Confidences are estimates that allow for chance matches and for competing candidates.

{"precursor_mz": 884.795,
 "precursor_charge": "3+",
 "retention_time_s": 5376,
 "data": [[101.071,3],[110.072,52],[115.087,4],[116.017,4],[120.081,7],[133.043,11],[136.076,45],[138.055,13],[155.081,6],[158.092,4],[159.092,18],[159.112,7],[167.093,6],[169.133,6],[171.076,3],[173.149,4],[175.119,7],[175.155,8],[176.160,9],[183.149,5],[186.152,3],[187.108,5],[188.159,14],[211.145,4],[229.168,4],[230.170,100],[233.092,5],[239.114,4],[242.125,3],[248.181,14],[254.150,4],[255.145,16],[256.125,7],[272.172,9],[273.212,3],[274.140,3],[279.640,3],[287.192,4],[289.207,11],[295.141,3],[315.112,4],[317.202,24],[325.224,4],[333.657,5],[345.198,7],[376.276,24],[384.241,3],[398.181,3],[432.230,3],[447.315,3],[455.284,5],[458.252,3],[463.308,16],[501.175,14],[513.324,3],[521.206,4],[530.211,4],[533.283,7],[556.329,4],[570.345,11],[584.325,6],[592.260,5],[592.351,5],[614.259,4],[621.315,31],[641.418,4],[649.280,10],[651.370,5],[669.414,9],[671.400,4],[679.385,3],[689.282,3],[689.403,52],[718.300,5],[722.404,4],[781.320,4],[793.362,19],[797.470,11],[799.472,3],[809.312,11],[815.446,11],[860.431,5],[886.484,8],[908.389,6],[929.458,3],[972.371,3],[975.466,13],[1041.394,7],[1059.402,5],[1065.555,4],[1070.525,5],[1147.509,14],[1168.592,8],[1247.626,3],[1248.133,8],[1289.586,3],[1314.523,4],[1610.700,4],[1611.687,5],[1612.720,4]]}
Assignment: (tmt)-SPVGVQPILNEHTFC(cam)AGMSK(tmt) with a sodium ion in place of a proton (+21.982 Da) (unlocalised)
ID confidence: 40%
Neutral mass: 2651.363 Da
Labelled peaks: 101.071 immonium Q, 110.072 immonium H, 120.081 immonium F, 133.043 immonium C(cam), 230.170 whole tag, 254.150 PVG internal, 289.207 a1+, 317.202 b1+, 376.276 y1+, 463.308 y2+, 513.324 b3+, 570.345 b4+, 641.418 a5+, 651.370 y4+, 669.414 b5+, 722.404 y5+, 797.470 b6+, 1070.525 y17++, 1168.592 y19++

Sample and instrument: The sample was prepared from Canis lupus familiaris. Recorded for this sample: material: blood plasma. Digestion protease: trypsin. Which instrument? Q Exactive Plus.